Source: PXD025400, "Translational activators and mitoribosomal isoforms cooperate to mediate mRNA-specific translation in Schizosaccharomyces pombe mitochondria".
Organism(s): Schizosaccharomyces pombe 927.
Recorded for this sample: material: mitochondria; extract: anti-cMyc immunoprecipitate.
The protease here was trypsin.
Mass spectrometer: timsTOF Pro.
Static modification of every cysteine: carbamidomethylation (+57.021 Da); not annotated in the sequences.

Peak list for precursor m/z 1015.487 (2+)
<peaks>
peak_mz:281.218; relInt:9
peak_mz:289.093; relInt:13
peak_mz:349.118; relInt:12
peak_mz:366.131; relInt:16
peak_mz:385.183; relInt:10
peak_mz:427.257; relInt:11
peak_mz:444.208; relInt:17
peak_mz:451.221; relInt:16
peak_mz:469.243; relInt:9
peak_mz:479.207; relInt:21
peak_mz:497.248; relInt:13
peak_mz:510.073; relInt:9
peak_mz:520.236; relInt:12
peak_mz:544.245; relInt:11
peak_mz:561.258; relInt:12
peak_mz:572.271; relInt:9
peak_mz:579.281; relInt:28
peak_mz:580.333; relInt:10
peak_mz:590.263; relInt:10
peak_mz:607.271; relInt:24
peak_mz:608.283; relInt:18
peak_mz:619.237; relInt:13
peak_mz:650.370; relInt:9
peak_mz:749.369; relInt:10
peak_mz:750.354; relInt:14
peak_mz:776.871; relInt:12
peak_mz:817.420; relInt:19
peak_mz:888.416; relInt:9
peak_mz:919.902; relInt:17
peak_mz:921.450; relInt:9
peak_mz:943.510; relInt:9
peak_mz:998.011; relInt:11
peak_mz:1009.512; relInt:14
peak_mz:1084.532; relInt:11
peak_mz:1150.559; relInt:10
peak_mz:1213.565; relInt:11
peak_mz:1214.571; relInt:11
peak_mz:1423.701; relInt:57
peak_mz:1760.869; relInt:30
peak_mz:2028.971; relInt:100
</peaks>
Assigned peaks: y10 = 1009.512; y12 = 1213.565; y14 = 1423.701; b3 = 366.131; b4 = 479.207; b5 = 607.271; b7 = 817.420; a4 = 451.221; a5 = 579.281; int. SDLQ = 444.208; y12+i = 1214.571
ID: YSDLQPIGM[+15.9949]GAFGLVCSAK [90%]
PTMs: oxidation on M9
Calculated monoisotopic mass: 2028.9649 Da
Matched intensity: 35%
Bonds covered: 5 of 18
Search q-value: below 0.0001
Taxon: Schizosaccharomyces pombe
Observed mass: 2028.959 Da
Residues whose order the peaks leave open: Y1-D3, P6-I7, G8-M9, G10-K19